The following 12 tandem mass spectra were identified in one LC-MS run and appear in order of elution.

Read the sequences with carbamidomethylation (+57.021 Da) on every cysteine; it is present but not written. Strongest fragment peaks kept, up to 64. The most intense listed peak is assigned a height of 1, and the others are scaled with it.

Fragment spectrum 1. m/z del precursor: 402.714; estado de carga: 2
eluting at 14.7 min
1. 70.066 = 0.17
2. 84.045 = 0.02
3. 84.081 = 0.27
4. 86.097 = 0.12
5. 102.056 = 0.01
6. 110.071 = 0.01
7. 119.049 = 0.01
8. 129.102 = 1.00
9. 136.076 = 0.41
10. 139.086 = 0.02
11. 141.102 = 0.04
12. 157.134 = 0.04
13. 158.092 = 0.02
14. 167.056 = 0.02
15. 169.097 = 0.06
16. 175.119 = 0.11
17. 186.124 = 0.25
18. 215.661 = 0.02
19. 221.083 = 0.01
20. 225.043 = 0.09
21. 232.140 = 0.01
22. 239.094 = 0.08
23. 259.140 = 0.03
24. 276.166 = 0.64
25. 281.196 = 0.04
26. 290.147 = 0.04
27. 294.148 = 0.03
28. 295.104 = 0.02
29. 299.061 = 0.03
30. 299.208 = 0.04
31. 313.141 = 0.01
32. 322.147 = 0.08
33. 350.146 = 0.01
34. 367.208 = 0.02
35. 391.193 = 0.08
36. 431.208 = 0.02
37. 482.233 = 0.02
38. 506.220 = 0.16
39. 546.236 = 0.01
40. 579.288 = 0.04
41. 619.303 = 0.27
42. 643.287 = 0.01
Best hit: GKIDDTR
P(correct): 99%
Ion assignments: 276.166 (y2), 84.081 (imm(K-NH3)), 619.303 (y5), 186.124 (b2), 506.220 (y4), 86.097 (imm(L/I)), 175.119 (y1), 391.193 (y3), 169.097 (b2-NH3), 299.208 (b3), 281.196 (b3-H2O), 259.140 (y2-NH3), 158.092 (y1-NH3)

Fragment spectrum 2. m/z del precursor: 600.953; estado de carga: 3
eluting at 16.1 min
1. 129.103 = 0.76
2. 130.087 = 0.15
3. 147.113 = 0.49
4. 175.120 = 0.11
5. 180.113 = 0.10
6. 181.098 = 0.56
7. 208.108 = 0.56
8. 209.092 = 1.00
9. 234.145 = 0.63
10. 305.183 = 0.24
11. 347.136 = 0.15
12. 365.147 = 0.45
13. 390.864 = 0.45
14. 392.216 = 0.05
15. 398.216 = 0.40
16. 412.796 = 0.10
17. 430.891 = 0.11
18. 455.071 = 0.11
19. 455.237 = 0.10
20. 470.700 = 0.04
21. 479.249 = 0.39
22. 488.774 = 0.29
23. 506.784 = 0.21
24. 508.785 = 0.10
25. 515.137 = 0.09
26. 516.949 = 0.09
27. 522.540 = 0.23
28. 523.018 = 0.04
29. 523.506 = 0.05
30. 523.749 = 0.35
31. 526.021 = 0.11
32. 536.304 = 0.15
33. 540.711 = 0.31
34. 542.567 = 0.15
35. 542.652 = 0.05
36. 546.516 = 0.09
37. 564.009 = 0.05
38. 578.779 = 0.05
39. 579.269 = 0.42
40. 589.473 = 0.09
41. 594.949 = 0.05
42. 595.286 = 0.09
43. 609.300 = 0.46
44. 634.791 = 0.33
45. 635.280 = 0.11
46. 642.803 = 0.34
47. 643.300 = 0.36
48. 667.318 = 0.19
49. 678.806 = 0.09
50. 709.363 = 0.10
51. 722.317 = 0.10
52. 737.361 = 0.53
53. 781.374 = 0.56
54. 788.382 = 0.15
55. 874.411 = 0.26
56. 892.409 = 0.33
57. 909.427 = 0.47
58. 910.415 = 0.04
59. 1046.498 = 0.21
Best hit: QPSSVQQHQNSTSSASK
P(correct): 99%
Ion assignments: 209.092 (b2-NH3), 129.103 (y1-H2O), 234.145 (y2), 781.374 (y8), 208.108 (b2-H2O), 737.361 (b7-H2O), 147.113 (y1), 909.427 (y9), 609.300 (b6-H2O), 579.269 (y11-NH3 2+), 479.249 (y5), 643.300 (y12-NH3 2+), 523.749 (y10 2+), 642.803 (y12-H2O 2+), 892.409 (y9-NH3), 874.411 (b8-H2O), 305.183 (y3), 1046.498 (y10), 667.318 (y7), 130.087 (y1-NH3), 788.382 (y15 2+), 595.286 (parent-NH3 3+), 578.779 (y11-H2O 2+), 594.949 (parent-H2O 3+), 392.216 (y4)

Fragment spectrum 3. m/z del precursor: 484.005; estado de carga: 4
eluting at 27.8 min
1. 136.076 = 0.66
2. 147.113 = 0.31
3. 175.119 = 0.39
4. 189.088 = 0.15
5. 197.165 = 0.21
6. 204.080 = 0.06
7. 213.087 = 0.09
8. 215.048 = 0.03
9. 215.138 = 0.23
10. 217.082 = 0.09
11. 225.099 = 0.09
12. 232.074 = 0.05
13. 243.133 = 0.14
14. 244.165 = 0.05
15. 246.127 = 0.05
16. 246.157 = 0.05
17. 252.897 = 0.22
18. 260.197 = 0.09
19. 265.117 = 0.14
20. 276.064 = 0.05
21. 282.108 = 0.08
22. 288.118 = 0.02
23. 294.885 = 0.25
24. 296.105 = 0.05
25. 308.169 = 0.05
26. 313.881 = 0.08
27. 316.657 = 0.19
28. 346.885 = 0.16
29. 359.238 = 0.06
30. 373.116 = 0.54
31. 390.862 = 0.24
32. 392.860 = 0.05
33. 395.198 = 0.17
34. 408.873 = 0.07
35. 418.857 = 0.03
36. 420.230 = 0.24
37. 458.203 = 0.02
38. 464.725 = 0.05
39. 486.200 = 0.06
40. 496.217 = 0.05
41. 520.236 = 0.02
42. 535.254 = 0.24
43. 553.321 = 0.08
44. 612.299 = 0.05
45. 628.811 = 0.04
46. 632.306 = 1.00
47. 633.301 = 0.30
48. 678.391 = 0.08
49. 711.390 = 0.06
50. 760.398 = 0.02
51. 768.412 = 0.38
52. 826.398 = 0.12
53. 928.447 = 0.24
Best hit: KIELGHHSEAAKPDCIK
P(correct): 90%
Ion assignments: 632.306 (y5), 373.116 (int PDC), 147.113 (y1), 535.254 (y4), 420.230 (y3), 316.657 (y5 2+), 260.197 (y2), 678.391 (b6), 486.200 (int PDCI), 308.169 (int LGH), 760.398 (y6), 288.118 (int SEA)

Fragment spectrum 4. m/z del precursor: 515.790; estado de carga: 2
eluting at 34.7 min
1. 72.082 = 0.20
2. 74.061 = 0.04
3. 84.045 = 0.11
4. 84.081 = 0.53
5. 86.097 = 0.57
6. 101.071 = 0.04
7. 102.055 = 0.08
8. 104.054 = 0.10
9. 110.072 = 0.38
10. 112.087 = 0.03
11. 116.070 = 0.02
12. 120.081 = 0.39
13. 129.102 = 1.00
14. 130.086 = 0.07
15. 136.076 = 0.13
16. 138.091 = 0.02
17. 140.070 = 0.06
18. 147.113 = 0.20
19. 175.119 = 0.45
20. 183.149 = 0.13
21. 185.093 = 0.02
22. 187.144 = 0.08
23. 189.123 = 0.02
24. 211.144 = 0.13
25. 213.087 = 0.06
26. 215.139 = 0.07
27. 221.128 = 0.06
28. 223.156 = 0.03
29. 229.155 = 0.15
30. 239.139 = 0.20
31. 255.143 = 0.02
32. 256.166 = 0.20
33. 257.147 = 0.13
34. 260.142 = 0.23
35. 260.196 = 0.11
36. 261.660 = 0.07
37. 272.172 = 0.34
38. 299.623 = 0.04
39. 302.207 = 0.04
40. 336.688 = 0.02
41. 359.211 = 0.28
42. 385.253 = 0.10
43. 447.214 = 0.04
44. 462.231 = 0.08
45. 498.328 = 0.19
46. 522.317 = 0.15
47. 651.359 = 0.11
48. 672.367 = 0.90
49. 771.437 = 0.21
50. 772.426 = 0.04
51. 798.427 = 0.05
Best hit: MKVPISAER
P(correct): 95%
Ion assignments: 672.367 (y6), 86.097 (imm(L/I)), 84.081 (imm(K-NH3)), 175.119 (y1), 359.211 (b3), 260.142 (b2), 771.437 (y7), 72.082 (imm(V)), 84.045 (imm(E-H2O)), 104.054 (imm(M)), 102.055 (imm(E)), 462.231 (y4), 112.087 (imm(R-NH3)), 336.688 (y6 2+)
Looks chimeric with: ETFEHIPR, 2+, precursor 514.76. Ions: 272.172 (y2), 385.253 (y3), 522.317 (y4), 651.359 (y5), 798.427 (y6)

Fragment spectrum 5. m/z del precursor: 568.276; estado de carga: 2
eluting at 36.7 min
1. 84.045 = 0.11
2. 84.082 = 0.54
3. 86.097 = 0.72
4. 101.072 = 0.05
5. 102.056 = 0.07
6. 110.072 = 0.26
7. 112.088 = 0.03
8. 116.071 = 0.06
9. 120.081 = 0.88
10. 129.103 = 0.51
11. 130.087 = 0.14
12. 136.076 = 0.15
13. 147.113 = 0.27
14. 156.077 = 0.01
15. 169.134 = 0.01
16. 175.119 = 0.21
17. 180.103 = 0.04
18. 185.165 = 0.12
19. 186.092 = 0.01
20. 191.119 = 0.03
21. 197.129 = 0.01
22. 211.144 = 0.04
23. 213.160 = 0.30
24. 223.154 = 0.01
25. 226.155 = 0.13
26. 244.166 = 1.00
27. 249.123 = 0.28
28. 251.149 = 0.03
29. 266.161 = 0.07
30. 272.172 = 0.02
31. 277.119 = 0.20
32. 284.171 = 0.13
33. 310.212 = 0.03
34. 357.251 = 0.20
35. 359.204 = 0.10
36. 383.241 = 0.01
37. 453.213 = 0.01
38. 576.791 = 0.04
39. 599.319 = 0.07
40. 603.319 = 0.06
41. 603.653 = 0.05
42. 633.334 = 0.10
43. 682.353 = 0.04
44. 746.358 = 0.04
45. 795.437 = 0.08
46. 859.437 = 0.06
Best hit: FELM[Oxidation]SEVHK
P(correct): 99%
Ion assignments: 120.081 (imm(F)), 86.097 (imm(L/I)), 84.082 (imm(K-NH3)), 129.103 (y1-H2O), 249.123 (a2), 147.113 (y1), 110.072 (imm(H)), 277.119 (b2), 130.087 (y1-NH3), 284.171 (y2), 84.045 (imm(E-H2O)), 795.437 (y7-CH4SO), 266.161 (y2-H2O), 102.056 (imm(E)), 599.319 (y5), 859.437 (y7), 682.353 (y6-CH4SO), 746.358 (y6), 383.241 (y3), 453.213 (int SEVH)

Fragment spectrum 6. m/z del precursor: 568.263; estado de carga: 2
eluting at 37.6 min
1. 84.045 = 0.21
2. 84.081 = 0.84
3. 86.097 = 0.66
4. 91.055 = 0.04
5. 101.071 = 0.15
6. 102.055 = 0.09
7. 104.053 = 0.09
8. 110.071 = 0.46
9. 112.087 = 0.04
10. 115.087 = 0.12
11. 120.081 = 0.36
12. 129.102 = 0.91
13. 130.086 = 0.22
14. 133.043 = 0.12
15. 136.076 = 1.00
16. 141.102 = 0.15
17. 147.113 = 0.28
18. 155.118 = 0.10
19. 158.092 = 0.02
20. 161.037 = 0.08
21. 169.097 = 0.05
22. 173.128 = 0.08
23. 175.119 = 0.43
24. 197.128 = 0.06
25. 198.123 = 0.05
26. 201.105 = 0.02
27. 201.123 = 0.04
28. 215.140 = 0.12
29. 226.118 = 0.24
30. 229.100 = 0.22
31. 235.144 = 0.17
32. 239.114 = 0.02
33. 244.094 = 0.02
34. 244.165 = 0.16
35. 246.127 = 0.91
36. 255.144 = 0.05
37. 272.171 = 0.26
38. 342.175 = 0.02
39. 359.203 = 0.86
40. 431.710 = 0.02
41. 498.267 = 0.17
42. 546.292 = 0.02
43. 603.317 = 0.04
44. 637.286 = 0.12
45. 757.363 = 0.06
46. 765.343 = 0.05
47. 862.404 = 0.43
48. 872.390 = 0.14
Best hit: CLPQYDPSR
P(correct): 98%
Ion assignments: 136.076 (imm(Y)), 246.127 (a2), 359.203 (y3), 86.097 (imm(L/I)), 175.119 (y1), 862.404 (y7), 226.118 (int PQ), 84.045 (imm(Q-NH3)), 101.071 (imm(Q)), 133.043 (a1), 637.286 (y5), 765.343 (y6), 198.123 (int PQ-CO), 112.087 (imm(R-NH3)), 158.092 (y1-NH3), 431.710 (y7 2+), 342.175 (y3-NH3)

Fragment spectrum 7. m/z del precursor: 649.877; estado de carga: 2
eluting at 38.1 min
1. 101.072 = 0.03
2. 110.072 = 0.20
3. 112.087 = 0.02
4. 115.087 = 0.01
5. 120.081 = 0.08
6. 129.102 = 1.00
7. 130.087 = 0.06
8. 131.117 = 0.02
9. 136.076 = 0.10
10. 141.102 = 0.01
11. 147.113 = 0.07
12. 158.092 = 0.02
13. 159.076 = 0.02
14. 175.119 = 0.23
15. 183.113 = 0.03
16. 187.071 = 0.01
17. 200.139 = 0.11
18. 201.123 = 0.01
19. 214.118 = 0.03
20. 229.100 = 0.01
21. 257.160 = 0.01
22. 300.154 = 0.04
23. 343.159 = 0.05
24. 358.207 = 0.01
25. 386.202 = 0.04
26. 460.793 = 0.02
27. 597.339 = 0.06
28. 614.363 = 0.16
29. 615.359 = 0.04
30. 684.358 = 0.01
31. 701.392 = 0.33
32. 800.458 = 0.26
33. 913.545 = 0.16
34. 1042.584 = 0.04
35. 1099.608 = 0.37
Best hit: AKGELVSPTQLR
P(correct): 99%
Ion assignments: 1099.608 (y10), 701.392 (y6), 800.458 (y7), 175.119 (y1), 913.545 (y8), 614.363 (y5), 200.139 (b2), 597.339 (y5-NH3), 300.154 (int GEL), 1042.584 (y9), 386.202 (b4), 183.113 (b2-NH3), 101.072 (imm(Q)), 112.087 (imm(R-NH3)), 159.076 (int GE-CO), 158.092 (y1-NH3), 358.207 (a4), 684.358 (y6-NH3), 257.160 (b3), 187.071 (int GE)

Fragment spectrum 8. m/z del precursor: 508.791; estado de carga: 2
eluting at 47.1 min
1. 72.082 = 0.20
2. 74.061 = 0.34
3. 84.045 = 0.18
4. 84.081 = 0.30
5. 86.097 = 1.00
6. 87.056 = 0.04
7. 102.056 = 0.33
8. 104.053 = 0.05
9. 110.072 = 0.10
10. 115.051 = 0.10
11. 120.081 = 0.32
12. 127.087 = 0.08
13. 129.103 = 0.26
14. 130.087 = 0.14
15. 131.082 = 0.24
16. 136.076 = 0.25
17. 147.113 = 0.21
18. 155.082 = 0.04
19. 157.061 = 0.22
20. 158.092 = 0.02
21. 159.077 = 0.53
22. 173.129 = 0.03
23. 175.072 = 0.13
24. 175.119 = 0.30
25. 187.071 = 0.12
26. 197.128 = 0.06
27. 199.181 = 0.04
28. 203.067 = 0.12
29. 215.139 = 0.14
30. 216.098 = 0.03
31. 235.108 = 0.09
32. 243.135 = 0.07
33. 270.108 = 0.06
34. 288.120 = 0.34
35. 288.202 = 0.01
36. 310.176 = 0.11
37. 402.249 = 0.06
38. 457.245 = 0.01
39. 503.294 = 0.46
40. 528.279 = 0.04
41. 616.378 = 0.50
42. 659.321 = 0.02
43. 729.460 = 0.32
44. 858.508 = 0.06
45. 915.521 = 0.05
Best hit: TGELLTNIR
P(correct): 99%
Ion assignments: 86.097 (imm(L/I)), 159.077 (b2), 616.378 (y5), 503.294 (y4), 74.061 (a1), 288.120 (b3), 102.056 (imm(E)), 729.460 (y6), 175.119 (y1), 131.082 (a2), 84.045 (imm(E-H2O)), 215.139 (int LT), 187.071 (int GE), 243.135 (int EL), 858.508 (y7), 270.108 (b3-H2O), 402.249 (y3), 197.128 (int LT-H2O), 915.521 (y8), 87.056 (imm(N)), 216.098 (int TN), 158.092 (y1-NH3), 288.202 (y2)

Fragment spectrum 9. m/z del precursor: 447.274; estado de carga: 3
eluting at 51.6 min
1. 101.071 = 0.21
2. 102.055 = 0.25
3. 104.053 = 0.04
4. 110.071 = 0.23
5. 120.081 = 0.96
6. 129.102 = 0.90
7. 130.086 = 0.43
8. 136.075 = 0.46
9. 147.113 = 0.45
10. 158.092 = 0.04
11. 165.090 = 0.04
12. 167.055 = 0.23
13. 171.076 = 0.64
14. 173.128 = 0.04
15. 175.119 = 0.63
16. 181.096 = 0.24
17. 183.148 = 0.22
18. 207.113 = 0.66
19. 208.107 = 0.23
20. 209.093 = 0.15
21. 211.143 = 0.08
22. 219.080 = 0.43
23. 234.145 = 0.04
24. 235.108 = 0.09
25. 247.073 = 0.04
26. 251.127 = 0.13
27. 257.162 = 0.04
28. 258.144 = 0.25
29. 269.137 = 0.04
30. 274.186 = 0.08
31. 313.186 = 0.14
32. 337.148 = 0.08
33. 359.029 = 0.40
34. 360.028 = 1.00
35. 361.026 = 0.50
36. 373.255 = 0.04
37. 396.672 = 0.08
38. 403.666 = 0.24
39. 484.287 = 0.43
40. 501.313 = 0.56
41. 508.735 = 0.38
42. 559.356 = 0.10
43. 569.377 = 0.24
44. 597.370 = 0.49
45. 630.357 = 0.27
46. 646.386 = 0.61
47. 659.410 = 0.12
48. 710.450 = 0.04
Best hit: ERVVILEGAVVR
P(correct): 99%
Ion assignments: 175.119 (y1), 501.313 (y5), 597.370 (b5), 484.287 (b4), 630.357 (y6), 102.055 (a1), 569.377 (a5), 274.186 (y2), 158.092 (y1-NH3), 710.450 (b6), 257.162 (y2-NH3), 373.255 (y3)

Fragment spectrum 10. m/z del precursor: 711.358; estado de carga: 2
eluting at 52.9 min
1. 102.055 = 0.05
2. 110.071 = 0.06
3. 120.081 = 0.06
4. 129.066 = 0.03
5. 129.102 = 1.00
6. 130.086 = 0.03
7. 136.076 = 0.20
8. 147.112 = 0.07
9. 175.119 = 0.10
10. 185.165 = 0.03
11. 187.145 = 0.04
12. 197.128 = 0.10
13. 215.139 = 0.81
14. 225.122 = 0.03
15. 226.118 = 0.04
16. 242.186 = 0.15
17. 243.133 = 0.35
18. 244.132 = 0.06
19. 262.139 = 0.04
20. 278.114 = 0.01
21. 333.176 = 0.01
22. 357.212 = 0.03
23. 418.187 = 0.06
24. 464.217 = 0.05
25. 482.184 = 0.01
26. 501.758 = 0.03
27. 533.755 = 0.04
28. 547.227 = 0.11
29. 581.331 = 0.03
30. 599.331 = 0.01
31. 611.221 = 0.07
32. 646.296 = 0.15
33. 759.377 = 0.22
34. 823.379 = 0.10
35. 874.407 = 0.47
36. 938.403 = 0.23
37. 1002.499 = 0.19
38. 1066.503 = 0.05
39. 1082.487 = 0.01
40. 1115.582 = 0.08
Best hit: EILKDLVEM[Oxidation]CR
P(correct): 99%
Ion assignments: 215.139 (a2), 874.407 (y7-CH4SO), 243.133 (b2), 938.403 (y7), 759.377 (y6-CH4SO), 1002.499 (y8-CH4SO), 646.296 (y5-CH4SO), 547.227 (y4-CH4SO), 175.119 (y1), 823.379 (y6), 1115.582 (y9-CH4SO), 611.221 (y4), 418.187 (y3-CH4SO), 1066.503 (y8), 102.055 (a1), 533.755 (y8 2+), 357.212 (int LKD), 501.758 (y8-CH4SO 2+), 581.331 (b5-H2O), 225.122 (b2-H2O), 599.331 (b5), 482.184 (y3)

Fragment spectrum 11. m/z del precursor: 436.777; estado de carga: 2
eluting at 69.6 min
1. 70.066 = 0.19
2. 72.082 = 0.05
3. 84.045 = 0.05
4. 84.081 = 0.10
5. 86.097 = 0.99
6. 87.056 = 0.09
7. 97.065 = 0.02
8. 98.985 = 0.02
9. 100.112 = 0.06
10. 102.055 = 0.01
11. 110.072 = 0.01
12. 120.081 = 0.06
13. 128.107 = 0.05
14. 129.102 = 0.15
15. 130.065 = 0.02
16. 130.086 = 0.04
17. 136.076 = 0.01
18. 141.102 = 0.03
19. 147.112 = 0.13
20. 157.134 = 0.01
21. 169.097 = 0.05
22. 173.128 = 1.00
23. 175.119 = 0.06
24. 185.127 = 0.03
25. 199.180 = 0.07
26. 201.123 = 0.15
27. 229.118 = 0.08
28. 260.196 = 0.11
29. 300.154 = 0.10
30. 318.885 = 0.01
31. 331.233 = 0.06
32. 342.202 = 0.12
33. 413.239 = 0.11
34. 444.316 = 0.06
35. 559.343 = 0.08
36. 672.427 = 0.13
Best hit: SLLDLALK
P(correct): 99%
Ion assignments: 173.128 (a2), 86.097 (imm(L/I)), 201.123 (b2), 129.102 (y1-H2O), 672.427 (y6), 147.112 (y1), 342.202 (int LLD), 413.239 (int LDLA), 260.196 (y2), 300.154 (int DLA), 84.081 (imm(K-NH3)), 559.343 (y5), 229.118 (int LD), 444.316 (y4), 331.233 (y3), 130.086 (y1-NH3), 185.127 (int LA), 157.134 (int LA-CO)

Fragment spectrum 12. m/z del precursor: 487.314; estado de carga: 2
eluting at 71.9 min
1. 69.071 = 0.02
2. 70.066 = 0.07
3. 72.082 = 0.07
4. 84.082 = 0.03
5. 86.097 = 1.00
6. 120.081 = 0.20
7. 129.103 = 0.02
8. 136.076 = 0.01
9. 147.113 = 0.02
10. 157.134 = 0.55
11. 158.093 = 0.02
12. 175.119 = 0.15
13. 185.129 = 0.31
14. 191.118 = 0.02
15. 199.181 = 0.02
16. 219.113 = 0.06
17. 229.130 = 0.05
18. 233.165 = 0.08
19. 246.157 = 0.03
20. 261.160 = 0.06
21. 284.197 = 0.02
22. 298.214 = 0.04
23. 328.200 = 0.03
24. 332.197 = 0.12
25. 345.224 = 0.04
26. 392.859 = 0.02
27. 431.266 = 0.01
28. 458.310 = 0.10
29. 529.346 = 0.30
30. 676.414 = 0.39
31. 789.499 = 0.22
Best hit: AIIFALVAR
P(correct): 99%
Ion assignments: 86.097 (imm(L/I)), 157.134 (a2), 676.414 (y6), 185.129 (b2), 529.346 (y5), 789.499 (y7), 120.081 (imm(F)), 175.119 (y1), 332.197 (int IFA), 458.310 (y4), 233.165 (int IF-CO), 72.082 (imm(V)), 219.113 (int FA), 261.160 (int IF), 229.130 (y2-NH3), 345.224 (y3), 298.214 (b3), 246.157 (y2), 328.200 (y3-NH3), 158.093 (y1-NH3), 191.118 (int FA-CO), 284.197 (int ALV), 431.266 (int FALV)

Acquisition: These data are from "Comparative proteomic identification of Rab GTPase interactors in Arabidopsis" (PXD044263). Origin (species): Arabidopsis thaliana. Recorded for this sample: strain: Col-0; material: roots; treatment: naphthyl acetic acid; dose: 5 µM; time: 3 days after treatment (17 days growth); medium: 0.3x Murashige and Skoog, 1% sucrose, liquid; extract: anti-GFP co-immunoprecipitation of crosslinked microsomes. Proteolytic enzyme: trypsin. MS instrument: Q Exactive.